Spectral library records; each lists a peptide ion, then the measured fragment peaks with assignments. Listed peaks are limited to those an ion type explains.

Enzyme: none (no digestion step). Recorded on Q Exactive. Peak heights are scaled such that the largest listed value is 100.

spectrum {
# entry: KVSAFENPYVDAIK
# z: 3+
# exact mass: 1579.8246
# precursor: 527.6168
m/e,norm. int. [%],annotation
147.113,28.7,y1
233.129,38.1,int PY-CO
261.123,21.5,int PY
286.140,21.2,int VDA
331.234,25.9,y3
386.239,27.8,b4
403.227,42.6,y7++
446.262,32.9,y4
475.219,18.8,int PYVD
505.314,18.0,a5
533.310,43.0,b5
545.330,71.1,y5
546.256,22.1,int PYVDA
634.357,11.3,a6
662.353,46.4,b6
708.394,61.1,y6
759.370,33.6,b7-NH3
776.394,27.9,b7
805.448,100.0,y7
}
Confidence in the match: very high

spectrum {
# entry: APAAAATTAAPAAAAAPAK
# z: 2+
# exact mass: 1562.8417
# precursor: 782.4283
m/e,norm. int. [%],annotation
141.102,30.8,a2
169.097,53.7,b2
240.134,94.5,b3
283.177,27.0,a4
285.156,8.6,int AAAA
311.171,100.0,b4
315.203,54.1,y3
354.215,30.0,a5
382.209,82.0,b5
386.240,23.1,y4
425.251,16.2,a6
453.246,56.0,b6
457.275,11.5,y5
483.257,14.7,int PAAAAT
528.315,7.2,y6
536.283,18.1,b7-H2O
554.294,7.8,b7
637.333,6.3,b8-H2O
708.368,22.2,b9-H2O
726.378,18.7,b9
767.441,68.0,y9
779.403,8.8,b10-H2O
797.416,20.5,b10
838.477,53.7,y10
909.520,34.0,y11
1010.565,30.7,y12
1111.615,66.3,y13
1182.650,35.4,y14
1253.686,23.5,y15
1324.725,6.4,y16
}
Confidence in the match: very high